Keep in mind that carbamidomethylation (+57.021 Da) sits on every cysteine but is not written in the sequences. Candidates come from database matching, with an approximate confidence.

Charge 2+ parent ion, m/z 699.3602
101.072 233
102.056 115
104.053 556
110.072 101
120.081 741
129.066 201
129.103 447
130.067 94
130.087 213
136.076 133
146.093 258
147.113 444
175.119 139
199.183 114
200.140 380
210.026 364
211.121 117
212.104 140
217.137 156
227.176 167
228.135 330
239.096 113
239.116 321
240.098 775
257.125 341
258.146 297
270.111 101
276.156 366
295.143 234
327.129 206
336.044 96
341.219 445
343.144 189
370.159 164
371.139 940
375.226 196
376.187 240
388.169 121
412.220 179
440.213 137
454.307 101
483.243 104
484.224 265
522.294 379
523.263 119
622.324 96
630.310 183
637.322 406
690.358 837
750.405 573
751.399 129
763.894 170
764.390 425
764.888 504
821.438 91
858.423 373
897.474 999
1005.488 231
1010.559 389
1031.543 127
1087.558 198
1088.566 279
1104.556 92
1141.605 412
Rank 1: QQMLFIDFVEK
Confidence in the match: more likely than not
Competing matches: QQMLFLDFVEK (less likely)
Leucine and isoleucine cannot be told apart here.
Measured neutral mass: 1396.706 Da
Ion assignments for the leading candidate: a1 101.072, Imm-E 102.056, Imm-M 104.053, Imm-F 120.081, y1-H2O 129.103, y1-NH3 130.087, y1 147.113, b2-H2O 239.116, b2-NH3 240.098, b2 257.125, y2-H2O 258.146, y2 276.156, b3-H2O 370.159, b3-NH3 371.139, y3 375.226, int. FID 376.187, b3 388.169, b4-H2O 483.243, b4-NH3 484.224, y4 522.294, b5-H2O 630.310, y5 637.322, precursor-H2O^2 690.358, y6 750.405, b7-H2O 858.423, y7 897.474, b8-H2O 1005.488, y8 1010.559, b9-H2O 1104.556, y9 1141.605

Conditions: The proteins underwent trypsin digestion. The instrument was Q Exactive.